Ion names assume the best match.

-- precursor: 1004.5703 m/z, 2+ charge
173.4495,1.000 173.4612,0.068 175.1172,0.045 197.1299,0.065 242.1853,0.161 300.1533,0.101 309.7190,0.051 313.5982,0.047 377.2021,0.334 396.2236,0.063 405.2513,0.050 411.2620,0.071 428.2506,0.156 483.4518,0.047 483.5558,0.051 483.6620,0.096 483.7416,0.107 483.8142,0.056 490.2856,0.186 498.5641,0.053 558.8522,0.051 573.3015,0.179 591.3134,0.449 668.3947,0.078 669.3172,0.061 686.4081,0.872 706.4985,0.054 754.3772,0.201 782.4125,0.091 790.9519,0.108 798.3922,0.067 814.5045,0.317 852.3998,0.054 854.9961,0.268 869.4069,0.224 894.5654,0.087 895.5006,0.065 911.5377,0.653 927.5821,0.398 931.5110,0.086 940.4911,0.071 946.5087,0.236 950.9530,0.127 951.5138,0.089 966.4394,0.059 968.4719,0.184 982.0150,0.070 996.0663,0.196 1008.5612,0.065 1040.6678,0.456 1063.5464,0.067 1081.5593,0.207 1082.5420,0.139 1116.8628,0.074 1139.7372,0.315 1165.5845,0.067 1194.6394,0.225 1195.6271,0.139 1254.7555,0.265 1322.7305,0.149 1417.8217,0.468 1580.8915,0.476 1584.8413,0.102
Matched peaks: int PV = 197.13, int IK = 242.19, b3 = 300.15, y3 = 377.20, int IKY = 405.25, int PVIT = 411.26, b4 = 428.25, y4 = 490.29, b5-H2O = 573.30, b5 = 591.31, y6-H2O = 668.39, y6 = 686.41, b6 = 754.38, y13 2+ = 790.95, y7 = 814.50, y14 2+ = 855.00, b7 = 869.41, y15 2+ = 911.54, y8 = 927.58, b16 2+ = 931.51, b8 = 968.47, prec-NH3 2+ = 996.07, y9 = 1040.67, b9-H2O = 1063.55, b9 = 1081.56, y10 = 1139.74, b10 = 1194.64, y11 = 1254.76, b11 = 1322.73, y12 = 1417.82, y13 = 1580.89
Candidates:
#1 ADIKYYDVILKPVITEK (confidence 99%)
Chemical formula: C95H154N20O27
Theoretical neutral mass: 2007.1292 Da
Matched intensity: 70%
Cleavages seen: 13 of 16
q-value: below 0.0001
Observed mass: 2007.126 Da

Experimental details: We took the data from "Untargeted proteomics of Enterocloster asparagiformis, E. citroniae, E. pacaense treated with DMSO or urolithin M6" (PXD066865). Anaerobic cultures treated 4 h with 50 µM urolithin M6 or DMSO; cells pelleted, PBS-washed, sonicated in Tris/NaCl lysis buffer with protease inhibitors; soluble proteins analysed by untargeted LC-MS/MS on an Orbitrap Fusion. Sample details: material: cell lysate; treatment: vehicle (DMSO); time: 4 h. Proteolytic enzyme: trypsin. Measured on Orbitrap Fusion.